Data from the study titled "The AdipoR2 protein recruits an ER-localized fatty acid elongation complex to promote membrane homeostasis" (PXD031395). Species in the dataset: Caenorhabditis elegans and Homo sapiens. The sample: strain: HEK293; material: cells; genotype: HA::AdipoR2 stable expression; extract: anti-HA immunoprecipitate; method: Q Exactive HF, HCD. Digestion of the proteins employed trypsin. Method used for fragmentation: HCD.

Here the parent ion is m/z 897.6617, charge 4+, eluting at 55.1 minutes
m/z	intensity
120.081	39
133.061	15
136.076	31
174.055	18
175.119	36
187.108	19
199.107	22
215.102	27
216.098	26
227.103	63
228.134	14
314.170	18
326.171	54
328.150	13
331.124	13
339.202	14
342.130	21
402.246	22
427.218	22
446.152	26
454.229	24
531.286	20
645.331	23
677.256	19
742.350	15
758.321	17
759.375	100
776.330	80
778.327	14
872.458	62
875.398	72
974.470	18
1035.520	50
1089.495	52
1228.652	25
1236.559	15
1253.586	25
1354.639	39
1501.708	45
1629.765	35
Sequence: TPEVTC(mmts)VVVDVSQDDPEVQFTW(diox)YINNEQVR 0.90
Monoisotopic mass: 3586.6232 Da
Intensity explained: 93%
Cleavages seen: 19 of 29
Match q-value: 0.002
Neutral mass: 3586.618 Da
Stretches of unproven order: T1-P2, T5-C6, V11-V18, Q28-V29
Assigned peaks: 175.119 y1; 402.246 y3; 531.286 y4; 645.331 y5; 759.375 y6; 872.458 y7; 1035.520 y8; 1253.586 y9; 1354.639 y10; 1501.708 y11; 1629.765 y12; 199.107 b2; 328.150 b3; 427.218 b4; 677.256 b6; 776.330 b7; 875.398 b8; 974.470 b9; 1089.495 b10; 742.350 y6-NH3; 1236.559 y9-NH3; 758.321 b7-H2O; 187.108 int VS; 215.102 int VD; 216.098 int SQ; 227.103 int PE; 228.134 int VQ; 314.170 int VVD; 326.171 int PEV; 331.124 int SQD; 342.130 int DPE; 446.152 int SQDD; 454.229 int PEVQ; 120.081 immonium F; 136.076 immonium Y